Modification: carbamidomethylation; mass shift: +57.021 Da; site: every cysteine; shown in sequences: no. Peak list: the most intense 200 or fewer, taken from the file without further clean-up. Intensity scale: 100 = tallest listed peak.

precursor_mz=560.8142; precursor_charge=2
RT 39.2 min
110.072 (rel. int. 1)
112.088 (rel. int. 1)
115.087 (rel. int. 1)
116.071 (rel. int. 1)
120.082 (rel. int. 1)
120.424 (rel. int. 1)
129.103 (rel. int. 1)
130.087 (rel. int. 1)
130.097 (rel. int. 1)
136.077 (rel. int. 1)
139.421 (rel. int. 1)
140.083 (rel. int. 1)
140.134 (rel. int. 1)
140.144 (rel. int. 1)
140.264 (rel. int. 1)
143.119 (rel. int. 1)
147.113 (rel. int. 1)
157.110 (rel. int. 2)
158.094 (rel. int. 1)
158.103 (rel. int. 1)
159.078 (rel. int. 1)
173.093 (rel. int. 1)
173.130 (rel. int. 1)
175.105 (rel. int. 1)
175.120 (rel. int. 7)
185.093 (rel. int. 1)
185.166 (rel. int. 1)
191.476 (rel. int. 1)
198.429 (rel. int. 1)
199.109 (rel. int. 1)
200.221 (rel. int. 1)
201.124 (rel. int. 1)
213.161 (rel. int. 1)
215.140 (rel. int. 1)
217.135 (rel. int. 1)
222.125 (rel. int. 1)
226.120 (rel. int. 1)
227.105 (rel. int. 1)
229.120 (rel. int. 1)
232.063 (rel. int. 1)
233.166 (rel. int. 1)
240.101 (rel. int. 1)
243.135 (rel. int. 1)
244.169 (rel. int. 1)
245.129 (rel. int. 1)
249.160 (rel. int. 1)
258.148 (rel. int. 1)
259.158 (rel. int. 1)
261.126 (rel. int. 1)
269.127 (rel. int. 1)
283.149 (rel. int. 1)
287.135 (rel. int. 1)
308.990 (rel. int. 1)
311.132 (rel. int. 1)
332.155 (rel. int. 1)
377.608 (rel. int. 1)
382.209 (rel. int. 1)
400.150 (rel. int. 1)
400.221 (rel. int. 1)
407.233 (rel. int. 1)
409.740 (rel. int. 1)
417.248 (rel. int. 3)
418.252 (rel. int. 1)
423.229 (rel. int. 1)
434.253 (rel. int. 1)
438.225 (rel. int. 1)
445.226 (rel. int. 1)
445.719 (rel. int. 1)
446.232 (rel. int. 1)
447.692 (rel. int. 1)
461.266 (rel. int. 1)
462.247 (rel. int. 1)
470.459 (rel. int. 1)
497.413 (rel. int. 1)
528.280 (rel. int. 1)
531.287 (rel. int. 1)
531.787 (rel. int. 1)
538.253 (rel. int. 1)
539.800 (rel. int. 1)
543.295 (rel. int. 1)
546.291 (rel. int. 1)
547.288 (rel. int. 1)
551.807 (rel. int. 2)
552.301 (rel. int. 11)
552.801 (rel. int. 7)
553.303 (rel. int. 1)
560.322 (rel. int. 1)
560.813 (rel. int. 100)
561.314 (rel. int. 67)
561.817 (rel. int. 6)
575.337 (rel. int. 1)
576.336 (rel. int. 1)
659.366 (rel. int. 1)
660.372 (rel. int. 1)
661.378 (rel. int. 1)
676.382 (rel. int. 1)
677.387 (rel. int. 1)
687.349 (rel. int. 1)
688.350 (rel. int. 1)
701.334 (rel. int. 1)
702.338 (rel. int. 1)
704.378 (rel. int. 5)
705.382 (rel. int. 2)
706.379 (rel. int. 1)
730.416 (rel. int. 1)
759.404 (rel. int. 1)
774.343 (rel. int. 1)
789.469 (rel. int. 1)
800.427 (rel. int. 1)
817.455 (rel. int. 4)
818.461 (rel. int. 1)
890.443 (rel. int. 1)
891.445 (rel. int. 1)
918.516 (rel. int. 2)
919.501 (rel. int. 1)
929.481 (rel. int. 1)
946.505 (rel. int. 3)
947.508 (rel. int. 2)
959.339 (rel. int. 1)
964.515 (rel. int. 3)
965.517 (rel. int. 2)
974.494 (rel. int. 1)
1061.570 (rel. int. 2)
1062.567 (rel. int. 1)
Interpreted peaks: 175.12 y1 +R, 417.25 y3 +LE, 546.29 y4 +E, 730.42 y6 +AL, 964.52 y8 +FS, 462.25 b4, 575.34 b5 +L, 704.38 b6 +E, 817.46 b7 +L, 946.51 b8 +E, 157.11 y1-H2O, 158.09 y1-NH3, 287.14 y2-NH3, 400.22 y3-NH3, 528.28 y4-H2O, 445.23 b4-NH3, 687.35 b6-NH3, 800.43 b7-NH3, 929.48 b8-NH3, 434.25 a4, 676.38 a6, 789.47 a7, 918.52 a8, 551.81 precursor-H2O 2+, 552.30 precursor-NH3 2+, 560.81 precursor 2+, 159.08 internal SA, 215.14 internal LE-CO, 243.14 internal LE, 112.09 imm R-NH3, 120.08 imm F, 418.25 y3 M+1, 446.23 b4-NH3 M+1, 552.80 precursor-NH3 2+ M+1, 553.30 precursor-NH3 2+ M+2, 561.31 precursor 2+ M+1, 561.82 precursor 2+ M+2, 576.34 b5 M+1, 677.39 a6 M+1, 688.35 b6-NH3 M+1, 705.38 b6 M+1, 706.38 b6 M+2, 818.46 b7 M+1, 947.51 b8 M+1, 965.52 y8 M+1
What it could be:
- RFSALELER	high, 99%
Chemical formula: C49H81N15O15; Precursor error: +9.1 ppm; Intensity explained: 90%; Bonds covered: 7 of 8; Source protein: Chondroitin sulfate glucuronyltransferase (CHPF2, Q9P2E5); Protein positions: 320-328

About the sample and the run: Species: Homo sapiens. Digested with trypsin. The data were collected using HCD fragmentation.